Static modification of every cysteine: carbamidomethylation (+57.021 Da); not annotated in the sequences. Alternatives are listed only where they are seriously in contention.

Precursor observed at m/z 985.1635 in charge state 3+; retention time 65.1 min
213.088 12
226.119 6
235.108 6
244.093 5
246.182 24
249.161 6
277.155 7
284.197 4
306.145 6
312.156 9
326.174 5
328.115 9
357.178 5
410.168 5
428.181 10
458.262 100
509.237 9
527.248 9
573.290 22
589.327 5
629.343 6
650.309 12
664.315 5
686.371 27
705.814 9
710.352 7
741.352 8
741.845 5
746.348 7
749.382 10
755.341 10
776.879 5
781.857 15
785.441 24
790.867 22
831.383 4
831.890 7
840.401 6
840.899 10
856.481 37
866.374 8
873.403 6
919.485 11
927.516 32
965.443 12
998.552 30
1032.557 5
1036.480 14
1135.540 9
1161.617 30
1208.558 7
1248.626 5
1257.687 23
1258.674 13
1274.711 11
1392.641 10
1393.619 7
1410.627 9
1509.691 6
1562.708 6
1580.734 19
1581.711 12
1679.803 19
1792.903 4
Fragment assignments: {"213.09": "DP internal", "235.11": "YA internal", "244.09": "b2", "246.18": "y2", "249.16": "IY-CO internal", "277.16": "IY internal", "284.20": "AVI internal", "306.15": "YAA internal", "312.16": "PDV internal", "326.17": "IDP internal", "328.12": "b3-NH3", "428.18": "b4-H2O", "458.26": "y4", "527.25": "b5-H2O", "573.29": "y5", "629.34": "y12-NH3++", "686.37": "y6", "705.81": "b12++", "746.35": "b13-H2O++", "755.34": "b13++", "781.86": "b14-H2O++", "785.44": "y7", "790.87": "b14++", "831.89": "b15-NH3++", "840.40": "b15++", "840.90": "b15++ isotope", "856.48": "y8", "927.52": "y9", "998.55": "y10", "1161.62": "y11", "1208.56": "b10", "1248.63": "b23++", "1257.69": "y12-NH3", "1274.71": "y12", "1410.63": "b12", "1509.69": "b13", "1562.71": "b14-H2O", "1580.73": "b14", "1679.80": "b15"}
Match: ENTTVYYTHVSDVAVIYAAAVIDPDVK - confident, 99%
Modified residues: none
Calculated mass: 2952.4757 Da
Precursor error: -2.4 ppm
Explained intensity: 76%
Bond coverage: 15 of 26
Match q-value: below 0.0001
Protein's organism: Gibberella zeae
Observed mass: 2952.469 Da
Stretches of unproven order: E1-N2, T3-V10, S11-D12, P24-D25, V26-K27

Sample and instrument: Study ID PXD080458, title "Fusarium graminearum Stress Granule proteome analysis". The sample was prepared from Fusarium graminearum. Experimental condition: extract: stress granule-enriched fraction. Enzyme: trypsin. Acquired on Q Exactive.